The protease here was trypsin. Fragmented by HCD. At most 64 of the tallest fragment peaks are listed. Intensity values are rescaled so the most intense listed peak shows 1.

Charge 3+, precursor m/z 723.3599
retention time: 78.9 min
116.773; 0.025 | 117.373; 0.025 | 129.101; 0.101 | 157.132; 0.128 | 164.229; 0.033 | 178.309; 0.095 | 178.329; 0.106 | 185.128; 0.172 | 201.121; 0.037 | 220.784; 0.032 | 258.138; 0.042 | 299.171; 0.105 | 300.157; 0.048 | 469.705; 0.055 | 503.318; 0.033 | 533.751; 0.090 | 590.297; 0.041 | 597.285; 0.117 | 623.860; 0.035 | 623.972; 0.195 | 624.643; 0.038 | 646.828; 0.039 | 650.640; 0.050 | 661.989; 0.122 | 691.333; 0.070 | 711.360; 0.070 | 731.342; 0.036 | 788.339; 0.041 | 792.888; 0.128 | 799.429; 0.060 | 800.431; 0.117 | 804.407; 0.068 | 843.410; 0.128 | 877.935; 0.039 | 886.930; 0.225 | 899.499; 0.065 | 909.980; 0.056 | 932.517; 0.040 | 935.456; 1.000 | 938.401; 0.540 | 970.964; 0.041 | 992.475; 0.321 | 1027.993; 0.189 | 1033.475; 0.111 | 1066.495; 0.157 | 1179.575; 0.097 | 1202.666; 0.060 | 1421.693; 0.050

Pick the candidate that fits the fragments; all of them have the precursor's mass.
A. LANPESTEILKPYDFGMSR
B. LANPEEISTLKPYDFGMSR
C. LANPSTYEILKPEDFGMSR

Select C (LANPSTYEILKPEDFGMSR).

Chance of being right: 99%
Fragment matches:
157.132,a2
185.128,b2
299.171,b3
469.705,y8++
533.751,y9++
590.297,y10++
597.285,y5
623.972,y16+++
646.828,y11++
661.989,y17+++
691.333,PSTYEI internal
711.360,y12++
792.888,y13++
843.410,y14++
886.930,y15++
935.456,y16++
938.401,y8
992.475,y17++
1027.993,y18++
1066.495,y9
1179.575,y10
1421.693,y12